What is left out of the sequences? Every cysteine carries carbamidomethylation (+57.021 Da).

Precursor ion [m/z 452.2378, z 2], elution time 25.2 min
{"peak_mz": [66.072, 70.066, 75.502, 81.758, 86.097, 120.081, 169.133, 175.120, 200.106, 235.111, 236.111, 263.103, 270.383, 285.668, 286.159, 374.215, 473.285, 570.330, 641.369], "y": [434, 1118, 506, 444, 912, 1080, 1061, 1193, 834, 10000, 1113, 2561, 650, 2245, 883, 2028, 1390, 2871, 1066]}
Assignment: DFAPVAQR [0.99]
Modifications: none
Molecular formula: C40H62N12O12
Mass error: +0.0 ppm
Share of listed intensity explained: 79%
Backbone bonds with an ion: 5 of 7
Neutral mass: 902.461 Da
Order taken from the database: D1-F2, A6-Q7
Fragment matches: y1+ = 175.12, y3+ = 374.22, y4+ = 473.29, y5+ = 570.33, y5++ = 285.67, y6+ = 641.37, b2+ = 263.10, a2+ = 235.11, immonium P = 70.07, immonium F = 120.08

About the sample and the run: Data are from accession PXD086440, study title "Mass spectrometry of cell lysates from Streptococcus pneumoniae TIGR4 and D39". Organisms in this study: Streptococcus pneumoniae TIGR4 and Streptococcus pneumoniae D39. Conditions of this sample: strain: D39; genotype: wild type; material: cell lysate; extract: size-exclusion fractions 4-5, >10 kDa, SDS-PAGE band. Enzyme: trypsin. The spectra were recorded on Q Exactive HF.